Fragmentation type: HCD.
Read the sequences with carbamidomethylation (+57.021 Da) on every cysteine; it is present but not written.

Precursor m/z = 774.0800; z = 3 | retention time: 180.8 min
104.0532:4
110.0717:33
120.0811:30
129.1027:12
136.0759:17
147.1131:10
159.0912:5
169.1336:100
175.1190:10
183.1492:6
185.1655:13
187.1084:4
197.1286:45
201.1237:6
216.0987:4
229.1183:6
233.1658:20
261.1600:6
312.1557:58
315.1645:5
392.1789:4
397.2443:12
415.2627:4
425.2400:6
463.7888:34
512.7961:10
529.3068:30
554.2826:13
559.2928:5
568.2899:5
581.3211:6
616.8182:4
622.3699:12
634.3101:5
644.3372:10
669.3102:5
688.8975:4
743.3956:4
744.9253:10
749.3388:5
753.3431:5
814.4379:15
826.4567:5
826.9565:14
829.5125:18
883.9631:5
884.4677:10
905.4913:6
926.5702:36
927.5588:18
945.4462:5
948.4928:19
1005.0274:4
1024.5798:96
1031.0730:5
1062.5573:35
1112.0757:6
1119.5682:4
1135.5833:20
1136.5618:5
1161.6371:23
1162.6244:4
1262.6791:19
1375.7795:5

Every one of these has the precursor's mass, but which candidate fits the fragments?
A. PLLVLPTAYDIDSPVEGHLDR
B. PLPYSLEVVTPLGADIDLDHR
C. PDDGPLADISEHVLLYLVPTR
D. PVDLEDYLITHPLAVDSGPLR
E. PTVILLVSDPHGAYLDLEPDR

Best fit: D
Matched b and y ions per candidate: 2 for A, 2 for B, 2 for C, 24 for D and 4 for E.

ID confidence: 99%
Explained peaks: imm H at 110.07 | imm Y at 136.08 | a_2+ at 169.13 | y_1+ at 175.12 | b_2+ at 197.13 | int DL-CO at 201.12 | int DL at 229.12 | b_3+ at 312.16 | int DYL at 392.18 | a_4+ at 397.24 | b_4+ at 425.24 | y_10++ at 512.80 | y_5+ at 529.31 | b_5+ at 554.28 | y_11++ at 581.32 | y_6+ at 644.34 | b_6+ at 669.31 | y_7+ at 743.40 | y_14++ at 744.93 | y_8+ at 814.44 | y_15++ at 826.46 | y_16++ at 883.96 | y_16++ isotope at 884.47 | b_8+ at 945.45 | y_17++ at 948.49 | y_18++ at 1005.03 | y_10+ at 1024.58 | y_19++ at 1062.56 | y_20++ at 1112.08 | y_11+ at 1161.64 | y_12+ at 1262.68 | y_13+ at 1375.78